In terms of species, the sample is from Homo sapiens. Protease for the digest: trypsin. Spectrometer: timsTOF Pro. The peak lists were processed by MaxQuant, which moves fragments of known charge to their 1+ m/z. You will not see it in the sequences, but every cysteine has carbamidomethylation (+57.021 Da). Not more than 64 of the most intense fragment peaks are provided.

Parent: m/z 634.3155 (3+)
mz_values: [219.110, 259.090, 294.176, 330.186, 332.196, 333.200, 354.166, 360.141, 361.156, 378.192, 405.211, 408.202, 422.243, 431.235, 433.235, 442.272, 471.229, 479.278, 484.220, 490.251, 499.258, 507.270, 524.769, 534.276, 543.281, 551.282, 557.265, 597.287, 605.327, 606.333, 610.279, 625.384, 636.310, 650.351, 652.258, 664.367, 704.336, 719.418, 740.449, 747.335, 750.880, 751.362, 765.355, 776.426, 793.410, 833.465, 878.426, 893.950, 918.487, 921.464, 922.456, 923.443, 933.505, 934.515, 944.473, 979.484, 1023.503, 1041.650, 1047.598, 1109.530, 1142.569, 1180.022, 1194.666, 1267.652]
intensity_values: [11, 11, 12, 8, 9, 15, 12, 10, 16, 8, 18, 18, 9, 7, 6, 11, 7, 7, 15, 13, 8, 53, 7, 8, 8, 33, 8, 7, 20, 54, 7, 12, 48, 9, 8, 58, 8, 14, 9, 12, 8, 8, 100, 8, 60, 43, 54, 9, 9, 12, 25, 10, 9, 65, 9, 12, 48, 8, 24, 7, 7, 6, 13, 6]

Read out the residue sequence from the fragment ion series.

Taking the precursor at m/z 634.3155 with its charge of 3+, we get a neutral mass of 1899.925 Da.

Reading from the C-terminal end, the y series starts at water plus a proton (19.018):
y2 294.176: +275.158 = a gap (could be F + K, in either order)
y3 422.243: +128.067 = Q
y4 551.282: +129.039 = E
y5 664.367: +113.085 = L/I
y6 793.410: +129.043 = perhaps E
y7 922.456: +129.046 = E
y8 1023.503: +101.047 = T
MH+ minus the last y ion: 877.43 = residues not identified by this step

b fragments, read from the N-terminus, starting with one proton (1.007):
b? 408.202: +407.195 = residues not identified by this step
b? 507.270: +99.068 = V
b? 636.310: +129.040 = E
b? 765.355: +129.045 = E
b? 878.426: +113.071 = L/I
b? 979.484: +101.058 = T

Putting the steps together: {407.195}VEELTE{129.043}LEQ{275.158}. This is not a full sequence. L is written for L/I.

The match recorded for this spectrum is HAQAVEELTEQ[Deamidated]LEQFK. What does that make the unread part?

The gap of 407.195 is HAQA, calculated 407.192.
The gap of 129.043 is Q[Deamidated], calculated 129.043.
The gap of 275.158 is FK, calculated 275.163.
The whole peptide comes to 1899.921 Da, against 1899.925 measured.

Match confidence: 99%
Peak identities: 765.355: b7, 793.410: y6, 664.367: y5, 878.426: b8, 507.270: b5, 636.310: b6, 1023.503: y8, 551.282: y4, 922.456: y7, 408.202: b4, 405.211: y3-NH3, 490.251: b9++, 747.335: b7-H2O, 294.176: y2, 979.484: b9, 360.141: int. TEQ[Deamidated], 422.243: y3, 610.279: b11-H2O++